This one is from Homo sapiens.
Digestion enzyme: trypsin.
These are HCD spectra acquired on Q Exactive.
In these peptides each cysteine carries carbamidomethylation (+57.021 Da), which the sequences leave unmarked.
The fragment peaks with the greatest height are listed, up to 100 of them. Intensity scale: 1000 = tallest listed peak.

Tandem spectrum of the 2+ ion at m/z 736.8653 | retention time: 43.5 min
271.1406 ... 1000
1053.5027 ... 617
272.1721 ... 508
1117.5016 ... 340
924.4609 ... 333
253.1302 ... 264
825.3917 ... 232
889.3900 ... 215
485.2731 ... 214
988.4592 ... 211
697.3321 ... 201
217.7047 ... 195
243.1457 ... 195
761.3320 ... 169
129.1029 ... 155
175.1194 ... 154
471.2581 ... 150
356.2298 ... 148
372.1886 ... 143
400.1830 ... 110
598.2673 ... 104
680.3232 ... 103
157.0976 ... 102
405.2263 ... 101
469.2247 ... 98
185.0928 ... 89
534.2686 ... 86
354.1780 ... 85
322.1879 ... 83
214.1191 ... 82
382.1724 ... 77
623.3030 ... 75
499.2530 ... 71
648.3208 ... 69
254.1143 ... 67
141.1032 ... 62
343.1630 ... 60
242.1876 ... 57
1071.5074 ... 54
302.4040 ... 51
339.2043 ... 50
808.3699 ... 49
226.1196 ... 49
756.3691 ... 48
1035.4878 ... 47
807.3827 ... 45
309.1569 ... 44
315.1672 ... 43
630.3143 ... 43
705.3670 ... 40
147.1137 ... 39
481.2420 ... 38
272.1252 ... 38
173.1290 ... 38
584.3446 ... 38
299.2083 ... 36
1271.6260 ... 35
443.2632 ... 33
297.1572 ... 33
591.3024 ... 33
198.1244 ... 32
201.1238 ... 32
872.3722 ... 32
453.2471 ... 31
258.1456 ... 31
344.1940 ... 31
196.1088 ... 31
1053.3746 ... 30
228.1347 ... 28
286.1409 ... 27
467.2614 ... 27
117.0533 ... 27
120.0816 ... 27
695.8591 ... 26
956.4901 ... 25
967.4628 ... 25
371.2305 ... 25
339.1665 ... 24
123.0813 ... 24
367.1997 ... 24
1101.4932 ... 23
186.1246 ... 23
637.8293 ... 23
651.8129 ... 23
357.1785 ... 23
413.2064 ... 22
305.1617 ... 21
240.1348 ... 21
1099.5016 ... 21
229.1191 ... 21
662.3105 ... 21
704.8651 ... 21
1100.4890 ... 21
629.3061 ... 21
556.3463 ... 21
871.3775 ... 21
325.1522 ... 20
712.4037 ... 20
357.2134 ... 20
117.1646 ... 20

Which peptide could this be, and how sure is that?
#1 IK[+114.0429]EVQYEM[+15.9949]FR (confidence 99%)

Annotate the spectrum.
175.12	y1
322.19	y2
469.22	y3
598.27	y4
761.33	y5
889.39	y6
988.46	y7
1117.50	y8
680.32	y9²⁺
356.23	b2
485.27	b3
584.34	b4
712.40	b5
305.16	y2-NH3
405.23	y3-CH4SO
534.27	y4-CH4SO
697.33	y5-CH4SO
825.39	y6-CH4SO
871.38	y6-H2O
924.46	y7-CH4SO
1053.50	y8-CH4SO
648.32	y9-CH4SO²⁺
339.20	b2-NH3
467.26	b3-H2O
556.35	a4
704.87	precursor-CH4SO²⁺
339.17	EVQ-H2O internal
357.18	EVQ internal
453.25	K[+114.0429]EV-H2O internal
471.26	K[+114.0429]EV internal
120.08	imm F

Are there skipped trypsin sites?
No missed cleavages.

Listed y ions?
y1, y2, y3, y4, y5, y6, y7, y8 and y9.

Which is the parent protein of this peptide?
Teneurin-2 (TENM2, Q9NT68), residues 2160 to 2169.